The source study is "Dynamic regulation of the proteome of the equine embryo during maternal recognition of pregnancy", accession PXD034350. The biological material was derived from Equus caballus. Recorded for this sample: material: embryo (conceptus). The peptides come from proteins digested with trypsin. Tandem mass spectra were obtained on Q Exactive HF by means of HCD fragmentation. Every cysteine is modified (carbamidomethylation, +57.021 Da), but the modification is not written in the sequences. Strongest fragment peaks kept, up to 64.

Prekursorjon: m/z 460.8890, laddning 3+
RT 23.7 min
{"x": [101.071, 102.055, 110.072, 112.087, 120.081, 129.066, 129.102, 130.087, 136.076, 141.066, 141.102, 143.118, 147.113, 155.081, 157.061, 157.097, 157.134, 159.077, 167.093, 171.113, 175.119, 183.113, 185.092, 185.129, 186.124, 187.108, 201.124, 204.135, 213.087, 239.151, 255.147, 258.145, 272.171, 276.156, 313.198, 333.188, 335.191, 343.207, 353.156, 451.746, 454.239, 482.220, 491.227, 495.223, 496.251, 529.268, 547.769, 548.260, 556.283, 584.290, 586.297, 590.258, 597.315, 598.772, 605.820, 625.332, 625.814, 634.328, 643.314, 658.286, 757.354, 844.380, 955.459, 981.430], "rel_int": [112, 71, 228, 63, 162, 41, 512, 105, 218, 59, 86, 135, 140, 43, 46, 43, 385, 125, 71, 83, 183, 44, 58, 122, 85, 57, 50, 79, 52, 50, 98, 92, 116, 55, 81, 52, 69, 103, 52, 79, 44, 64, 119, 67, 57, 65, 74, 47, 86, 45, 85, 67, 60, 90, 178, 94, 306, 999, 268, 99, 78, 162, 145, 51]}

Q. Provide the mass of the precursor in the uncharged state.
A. 1379.645 Da = 3 × (m/z − 1.00728).

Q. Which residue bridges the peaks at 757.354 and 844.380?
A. That is a gap of 87.026, so it matches serine (S) (residue mass 87.032).

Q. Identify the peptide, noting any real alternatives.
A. ALTNHSVYCSTK (confidence 99%)

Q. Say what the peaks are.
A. imm. H (110.07); y(1)-H2O (129.10); y(1)-NH3 (130.09); imm. Y (136.08); y(1) (147.11); a(2) (157.13); b(2) (185.13); y(3) (335.19); internal TNH (353.16); y(8)-H2O 2+ (482.22); y(8) 2+ (491.23); y(4) (495.22); y(10)-NH3 2+ (590.26); y(10) 2+ (598.77); y(5) (658.29); y(6) (757.35); y(7) (844.38)

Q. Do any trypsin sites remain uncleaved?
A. No.